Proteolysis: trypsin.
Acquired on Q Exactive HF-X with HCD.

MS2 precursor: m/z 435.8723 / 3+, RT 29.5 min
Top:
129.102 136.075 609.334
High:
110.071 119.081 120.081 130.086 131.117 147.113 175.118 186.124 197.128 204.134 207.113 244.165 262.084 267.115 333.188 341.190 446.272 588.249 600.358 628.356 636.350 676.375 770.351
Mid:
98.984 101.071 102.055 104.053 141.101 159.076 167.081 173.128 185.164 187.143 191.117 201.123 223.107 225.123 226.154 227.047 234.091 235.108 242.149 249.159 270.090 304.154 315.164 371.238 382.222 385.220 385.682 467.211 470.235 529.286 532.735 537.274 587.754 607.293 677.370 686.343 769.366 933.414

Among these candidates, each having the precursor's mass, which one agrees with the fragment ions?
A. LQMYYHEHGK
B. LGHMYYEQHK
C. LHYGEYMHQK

Answer: A, LQMYYHEHGK. How many b and y ions does each candidate match? 12 for A, 1 for B and 1 for C.

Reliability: 99%
Identified fragments: 147.113 y1 +K | 204.134 y2 +G | 341.190 y3 +H | 470.235 y4 +E | 607.293 y5 +H | 304.154 y5++ | 770.351 y6 +Y | 385.682 y6++ | 933.414 y7 +Y | 467.211 y7++ | 532.735 y8++ +M | 242.149 b2 +LQ | 129.102 y1-H2O | 130.086 y1-NH3 | 186.124 y2-H2O | 587.754 y9-H2O++ | 588.249 y9-NH3++ | 225.123 b2-NH3 | 101.071 imm(Q) | 102.055 imm(E) | 104.053 imm(M) | 110.071 imm(H) | 136.075 imm(Y)